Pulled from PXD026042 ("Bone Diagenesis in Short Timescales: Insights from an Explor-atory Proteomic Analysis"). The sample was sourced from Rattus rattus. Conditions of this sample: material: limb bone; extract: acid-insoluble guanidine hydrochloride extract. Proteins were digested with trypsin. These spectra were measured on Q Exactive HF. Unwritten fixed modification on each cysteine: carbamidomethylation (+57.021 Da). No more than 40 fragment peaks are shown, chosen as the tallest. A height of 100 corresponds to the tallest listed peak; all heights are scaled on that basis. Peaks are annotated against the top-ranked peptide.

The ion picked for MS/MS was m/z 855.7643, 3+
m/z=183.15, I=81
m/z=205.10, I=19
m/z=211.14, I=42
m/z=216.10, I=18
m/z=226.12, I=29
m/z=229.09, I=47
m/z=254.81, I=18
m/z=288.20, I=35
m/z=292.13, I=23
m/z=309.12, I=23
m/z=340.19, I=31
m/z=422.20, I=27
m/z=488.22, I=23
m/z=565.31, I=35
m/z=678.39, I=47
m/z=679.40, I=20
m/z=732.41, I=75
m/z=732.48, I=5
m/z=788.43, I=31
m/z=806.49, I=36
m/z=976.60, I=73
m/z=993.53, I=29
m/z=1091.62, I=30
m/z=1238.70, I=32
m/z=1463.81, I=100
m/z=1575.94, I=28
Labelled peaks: 288.20 = y2 +LR, 565.31 = y4 +NY, 678.39 = y5 +L, 806.49 = y6 +K, 976.60 = y8 +GL, 1091.62 = y9 +D, 1238.70 = y10 +F, 1463.81 = y13 +PGA, 732.41 = y13++, 229.09 = b3 +GGN, 309.12 = b4-NH3, 422.20 = b5-NH3, 183.15 = internal PL-CO, 205.10 = internal GF, 211.14 = internal PL, 226.12 = internal PGA, 292.13 = internal SGF, 340.19 = internal PLE, 488.22 = internal PGAFD
Candidate sequences:
1) GGNPLENSGFEPGAFDGLKLNYLR	highly likely, 90%
Modifications: none | Molecular formula: C115H173N31O36 | Calculated mass: 2564.2660 Da | Error: +2.0 ppm | Intensity explained: 84% | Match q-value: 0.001 | Precursor neutral mass: 2564.271 Da | Residues whose order the peaks leave open: G1-N3, P4-E11, P12-A14, G17-L18, N21-Y22, L23-R24